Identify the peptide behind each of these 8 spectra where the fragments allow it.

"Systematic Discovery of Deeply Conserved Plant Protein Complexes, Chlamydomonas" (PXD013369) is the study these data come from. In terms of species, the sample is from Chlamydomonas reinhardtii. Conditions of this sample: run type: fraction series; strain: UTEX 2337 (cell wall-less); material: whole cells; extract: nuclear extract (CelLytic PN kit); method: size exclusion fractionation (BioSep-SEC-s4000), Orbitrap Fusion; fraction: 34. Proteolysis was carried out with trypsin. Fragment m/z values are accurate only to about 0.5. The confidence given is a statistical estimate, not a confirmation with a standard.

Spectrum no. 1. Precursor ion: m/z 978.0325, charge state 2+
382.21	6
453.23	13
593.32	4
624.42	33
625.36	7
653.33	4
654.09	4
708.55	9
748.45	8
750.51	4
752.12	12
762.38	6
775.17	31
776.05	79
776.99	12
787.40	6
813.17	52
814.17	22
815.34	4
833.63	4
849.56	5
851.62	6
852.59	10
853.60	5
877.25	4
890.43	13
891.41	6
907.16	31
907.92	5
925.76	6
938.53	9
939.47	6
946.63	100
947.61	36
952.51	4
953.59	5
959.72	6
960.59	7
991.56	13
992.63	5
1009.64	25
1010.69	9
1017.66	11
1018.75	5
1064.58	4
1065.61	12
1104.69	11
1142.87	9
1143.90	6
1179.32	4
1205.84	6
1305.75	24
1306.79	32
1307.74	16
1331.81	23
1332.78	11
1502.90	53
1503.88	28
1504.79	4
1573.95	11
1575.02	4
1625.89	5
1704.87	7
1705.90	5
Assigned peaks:
* 624.42 = y6
* 849.56 = y9 +PGA
* 946.63 = y10 +P
* 1017.66 = y11 +A
* 1104.69 = y12 +S
* 1205.84 = y13 +T
* 1306.79 = y14 +T
* 1502.90 = y16 +PV
* 752.12 = y16++
* 1573.95 = y17 +A
* 907.16 = y20++ +PAA
* 382.21 = b5
* 453.23 = b6 +A
* 750.51 = b9 +PVT
* 851.62 = b10 +T
* 938.53 = b11 +S
* 1009.64 = b12 +A
* 1331.81 = b16
* 833.63 = b10-H2O
* 991.56 = b12-H2O
* 625.36 = y6 M+1
* 939.47 = b11 M+1
* 947.61 = y10 M+1
* 992.63 = b12-H2O M+1
* 1010.69 = b12 M+1
* 1018.75 = y11 M+1
* 1307.74 = y14 M+1
* 1332.78 = b16 M+1
* 1503.88 = y16 M+1
* 1575.02 = y17 M+1
Hits: {"AAPAAAPVTTSAPPGAPPALAR": "confident"}
PTMs: none; Precursor error: -6.7 ppm; Bonds covered: 10 of 21; Order taken from the database: P3-A5, P7-V8, P14-A16, P17-R22

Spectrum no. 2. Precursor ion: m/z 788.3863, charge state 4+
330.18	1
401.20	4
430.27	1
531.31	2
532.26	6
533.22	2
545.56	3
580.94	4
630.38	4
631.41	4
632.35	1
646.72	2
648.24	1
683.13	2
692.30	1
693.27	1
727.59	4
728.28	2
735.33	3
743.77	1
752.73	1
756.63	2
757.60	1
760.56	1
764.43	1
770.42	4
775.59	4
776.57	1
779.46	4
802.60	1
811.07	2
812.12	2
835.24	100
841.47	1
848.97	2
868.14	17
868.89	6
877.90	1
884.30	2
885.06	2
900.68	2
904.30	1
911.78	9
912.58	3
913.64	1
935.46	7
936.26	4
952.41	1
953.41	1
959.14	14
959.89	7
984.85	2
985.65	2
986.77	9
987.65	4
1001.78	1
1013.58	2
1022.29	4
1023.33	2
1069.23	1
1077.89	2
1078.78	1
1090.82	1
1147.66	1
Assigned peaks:
* 775.59 = y14++
* 1022.29 = y19++
* 835.24 = y23+++
* 868.14 = y24+++ +V
* 911.78 = y25+++ +M
* 959.14 = y27+++ +AA
* 401.20 = b4-NH3
* 532.26 = b5-NH3
* 630.38 = b6-H2O
* 986.77 = y18++ or b18++
* 533.22 = b5-NH3 M+1
Hits: {"QFAAMVPPQHAGFFAPC[Carbamidomethyl]DYLLQAAASGRK via the M+1 peak": "confident"}
PTMs: carbamidomethylation on C17; Bonds covered: 6 of 28; Order taken from the database: Q1-F2, P7-H10, A11-A15, P16-K29

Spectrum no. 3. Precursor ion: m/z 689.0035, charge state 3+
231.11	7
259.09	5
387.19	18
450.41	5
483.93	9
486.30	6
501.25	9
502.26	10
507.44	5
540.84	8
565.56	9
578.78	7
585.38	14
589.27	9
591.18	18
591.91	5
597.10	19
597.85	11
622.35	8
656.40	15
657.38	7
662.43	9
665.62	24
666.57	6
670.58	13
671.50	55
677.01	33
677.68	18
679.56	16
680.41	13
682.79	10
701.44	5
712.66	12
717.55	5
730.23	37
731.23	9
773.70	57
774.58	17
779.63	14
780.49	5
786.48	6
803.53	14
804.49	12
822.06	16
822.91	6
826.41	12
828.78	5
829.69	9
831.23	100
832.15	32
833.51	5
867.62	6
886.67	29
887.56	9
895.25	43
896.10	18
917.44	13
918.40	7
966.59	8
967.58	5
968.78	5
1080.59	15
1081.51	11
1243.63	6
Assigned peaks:
* 486.30 = y4
* 585.38 = y5 +V
* 656.40 = y6 +A
* 803.53 = y7 +F
* 966.59 = y8 +Y
* 483.93 = y8++
* 565.56 = y9++ +Y
* 665.62 = y11++ +SL
* 730.23 = y12++ +E
* 773.70 = y13++ +S
* 831.23 = y14++ +D
* 895.25 = y15++ +Q
* 597.10 = y15+++
* 786.48 = y7-NH3
* 259.09 = b2-NH3
* 387.19 = b3-NH3
* 501.25 = b4-H2O
* 502.26 = b4-NH3
* 589.27 = b5-NH3
* 917.44 = b8-H2O
* 540.84 = b9-H2O++
* 1243.63 = b10-H2O
* 822.06 = y14-H2O++ or b7
* 682.79 = prec-H2O+++
* 657.38 = y6 M+1
* 967.58 = y8 M+1
Hits: {"QFQDSESLYYFAVNKPK via the M+1 peak": "confident"}
PTMs: none; Bonds covered: 11 of 16; Order taken from the database: Q1-F2, S7-L8, N14-K17

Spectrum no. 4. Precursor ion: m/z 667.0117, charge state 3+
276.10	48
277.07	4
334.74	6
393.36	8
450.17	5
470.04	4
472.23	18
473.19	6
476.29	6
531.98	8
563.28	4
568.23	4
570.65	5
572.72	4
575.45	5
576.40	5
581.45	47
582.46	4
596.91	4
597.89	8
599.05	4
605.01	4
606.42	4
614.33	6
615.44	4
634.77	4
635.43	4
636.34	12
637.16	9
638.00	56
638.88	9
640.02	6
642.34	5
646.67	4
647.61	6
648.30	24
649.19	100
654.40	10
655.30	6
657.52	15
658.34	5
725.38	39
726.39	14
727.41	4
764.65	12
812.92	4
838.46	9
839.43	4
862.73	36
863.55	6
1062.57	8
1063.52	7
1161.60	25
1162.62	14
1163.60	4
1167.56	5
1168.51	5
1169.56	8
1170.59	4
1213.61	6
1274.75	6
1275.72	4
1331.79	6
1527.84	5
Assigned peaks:
* 276.10 = y2 +PC[Carbamidomethyl]
* 472.23 = y4 +PV
* 725.38 = y7 +GPV
* 838.46 = y8 +L
* 476.29 = b4
* 1062.57 = b9
* 531.98 = b9++
* 1161.60 = b10 +V
* 581.45 = b10++
* 1274.75 = b11 +L
* 638.00 = b11++
* 1331.79 = b12 +G
* 1527.84 = b14 +PV
* 764.65 = b14++
* 812.92 = b15++ +P
* 862.73 = b16++ +V
* 657.52 = b12-H2O++
* 473.19 = y4 M+1
* 726.39 = y7 M+1
* 839.43 = y8 M+1
* 1063.52 = b9 M+1
* 1162.62 = b10 M+1
* 1275.72 = b11 M+1
Hits: {"TLFNPDNFLVLGPVPVPC[Carbamidomethyl]": "fairly confident"}
PTMs: carbamidomethylation on C18; Precursor error: -7.6 ppm; Bonds covered: 8 of 17; Order taken from the database: T1-N4, P5-L9, P13-V14, P17-C18

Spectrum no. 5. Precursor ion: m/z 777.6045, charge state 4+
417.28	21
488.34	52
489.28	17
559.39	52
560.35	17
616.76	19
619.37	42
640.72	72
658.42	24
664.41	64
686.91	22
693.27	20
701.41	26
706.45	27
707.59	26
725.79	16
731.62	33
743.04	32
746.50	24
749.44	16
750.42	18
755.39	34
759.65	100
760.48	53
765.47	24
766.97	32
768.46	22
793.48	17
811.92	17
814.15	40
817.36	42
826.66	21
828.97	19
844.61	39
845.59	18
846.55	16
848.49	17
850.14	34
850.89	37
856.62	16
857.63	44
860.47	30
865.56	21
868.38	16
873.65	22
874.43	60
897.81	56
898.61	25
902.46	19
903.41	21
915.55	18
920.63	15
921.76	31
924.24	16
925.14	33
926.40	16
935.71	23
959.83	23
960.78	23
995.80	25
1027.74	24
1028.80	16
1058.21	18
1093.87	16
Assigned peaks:
* 417.28 = y3 +LER
* 488.34 = y4 +A
* 559.39 = y5 +A
* 658.42 = y6 +V
* 915.55 = y9 +ADA
* 766.97 = b14++
* 640.72 = b17+++ +WEA
* 995.80 = b18++ +A
* 664.41 = b18+++
* 731.62 = b20+++ +SD
* 755.39 = b21+++ +A
* 817.36 = b23+++ +DA
* 897.81 = b26+++ +VAA
* 844.61 = y8 or y16++
* 489.28 = y4 M+1
* 560.35 = y5 M+1
Hits: {"C[Carbamidomethyl]EHPESHEAIASALWEAASDADAVAALER via the M+1 peak": "fairly confident"}
PTMs: carbamidomethylation on C1; Bonds covered: 9 of 28; Order taken from the database: C1-L14, W15-A17, S19-D20, D22-A23, L27-R29

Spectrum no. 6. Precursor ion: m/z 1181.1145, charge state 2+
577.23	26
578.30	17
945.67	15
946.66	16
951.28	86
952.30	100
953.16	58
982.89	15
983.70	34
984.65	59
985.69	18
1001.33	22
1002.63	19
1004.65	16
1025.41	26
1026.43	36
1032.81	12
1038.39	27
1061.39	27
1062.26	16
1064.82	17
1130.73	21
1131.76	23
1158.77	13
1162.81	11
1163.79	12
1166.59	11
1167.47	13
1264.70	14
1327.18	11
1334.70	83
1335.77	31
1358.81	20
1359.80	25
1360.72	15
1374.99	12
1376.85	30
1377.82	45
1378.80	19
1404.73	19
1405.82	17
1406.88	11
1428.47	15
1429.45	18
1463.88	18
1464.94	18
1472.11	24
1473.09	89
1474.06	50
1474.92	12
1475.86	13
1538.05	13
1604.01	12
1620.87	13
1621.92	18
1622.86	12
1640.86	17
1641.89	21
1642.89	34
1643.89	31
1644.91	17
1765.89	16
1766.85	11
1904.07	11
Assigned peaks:
* 1002.63 = y9
* 1158.77 = y10 +R
* 1376.85 = y12 +AF
* 1475.86 = y13 +V
* 1604.01 = y14 +Q
* 984.65 = b9
* 1358.81 = b12 +AFR
* 1359.80 = y12-NH3
* 1641.89 = b15-H2O
* 1642.89 = b15-NH3
* 985.69 = b9 M+1
* 1360.72 = y12-NH3 M+1
* 1643.89 = b15-NH3 M+1
Hits: {"NVEAETLQVAFRPFGNVQNVK via the M+1 peak": "leaning"}

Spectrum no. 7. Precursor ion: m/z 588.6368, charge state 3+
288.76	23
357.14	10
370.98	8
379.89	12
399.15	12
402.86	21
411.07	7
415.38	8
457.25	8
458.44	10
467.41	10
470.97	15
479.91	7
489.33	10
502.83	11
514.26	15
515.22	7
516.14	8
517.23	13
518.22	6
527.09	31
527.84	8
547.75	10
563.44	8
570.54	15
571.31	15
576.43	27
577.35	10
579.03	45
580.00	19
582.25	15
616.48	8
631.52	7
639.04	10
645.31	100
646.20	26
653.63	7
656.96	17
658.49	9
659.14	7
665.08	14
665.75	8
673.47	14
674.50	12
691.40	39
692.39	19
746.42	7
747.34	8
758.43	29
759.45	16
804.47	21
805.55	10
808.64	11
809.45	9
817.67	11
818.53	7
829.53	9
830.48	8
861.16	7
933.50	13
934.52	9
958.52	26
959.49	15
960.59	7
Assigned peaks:
* 489.33 = y3 +WRK
* 288.76 = y4++ +S
* 691.40 = y5 +D
* 804.47 = y6 +I
* 402.86 = y6++
* 933.50 = y7 +E
* 467.41 = y7++
* 502.83 = y8++ +A
* 653.63 = y11++ +GPF
* 457.25 = b4
* 514.26 = b5 +G
* 758.43 = b7 +PF
* 379.89 = b7++
* 829.53 = b8 +A
* 415.38 = b8++
* 958.52 = b9 +E
* 479.91 = b9++
* 808.64 = b14++
* 576.43 = y4 or y9++
* 582.25 = prec-H2O+++
* 515.22 = b5 M+1
* 692.39 = y5 M+1
* 759.45 = b7 M+1
* 805.55 = y6 M+1
* 934.52 = y7 M+1
* 959.49 = b9 M+1
Hits: {"RVSNGPFAEIDSWRK via the M+2 peak": "confident"}
PTMs: none; Bonds covered: 9 of 14; Order taken from the database: R1-N4, P6-F7, W13-R14

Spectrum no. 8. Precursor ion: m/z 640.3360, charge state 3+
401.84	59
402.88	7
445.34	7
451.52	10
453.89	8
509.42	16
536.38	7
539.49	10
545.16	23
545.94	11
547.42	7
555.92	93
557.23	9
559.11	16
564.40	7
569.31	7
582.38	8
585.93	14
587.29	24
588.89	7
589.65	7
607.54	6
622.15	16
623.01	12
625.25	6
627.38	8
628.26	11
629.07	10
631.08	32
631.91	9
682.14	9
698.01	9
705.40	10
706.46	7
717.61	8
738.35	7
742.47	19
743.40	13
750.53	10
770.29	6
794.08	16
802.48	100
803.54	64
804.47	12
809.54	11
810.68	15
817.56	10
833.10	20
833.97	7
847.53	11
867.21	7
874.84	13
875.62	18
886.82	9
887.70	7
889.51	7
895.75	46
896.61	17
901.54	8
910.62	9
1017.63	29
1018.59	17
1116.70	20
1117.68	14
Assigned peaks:
* 705.40 = y5
* 802.48 = y6 +P
* 401.84 = y6++
* 901.54 = y7 +V
* 451.52 = y7++
* 588.89 = y9++ +FQ
* 682.14 = y11++ +GE
* 717.61 = y12++ +A
* 810.68 = y13++ +W
* 867.21 = y14++ +I
* 895.75 = y15++ +G
* 742.47 = b7
* 889.51 = b8 +F
* 445.34 = b8++
* 1017.63 = b9 +Q
* 509.42 = b9++
* 1116.70 = b10 +V
* 559.11 = b10++
* 607.54 = b11++ +P
* 803.54 = y6 M+1
* 1018.59 = b9 M+1
* 1117.68 = b10 M+1
Hits: {"KGIWAGEFQVPSEWRK via the M+1 peak": "confident"}
PTMs: none; Bonds covered: 10 of 15; Order taken from the database: G6-E7, S12-K16